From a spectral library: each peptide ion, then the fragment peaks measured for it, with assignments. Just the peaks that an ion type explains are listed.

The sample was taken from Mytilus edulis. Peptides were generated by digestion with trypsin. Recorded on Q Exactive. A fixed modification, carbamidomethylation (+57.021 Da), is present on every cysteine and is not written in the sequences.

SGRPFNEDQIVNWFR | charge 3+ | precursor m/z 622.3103
158.092 <0.09> = y1-NH3
159.091 <0.20> = imm. W
175.118 <0.39> = y1
301.161 <0.22> = b3
508.270 <0.14> = y3
545.281 <0.15> = b5
605.283 <0.13> = y4-NH3
631.328 <0.09> = a6
659.324 <0.29> = b6
721.376 <1.00> = y5
760.370 <0.10> = a7
788.364 <0.24> = b7
834.461 <0.34> = y6
903.395 <0.55> = b8
962.515 <0.12> = y7
1031.450 <0.40> = b9
Conf.: firm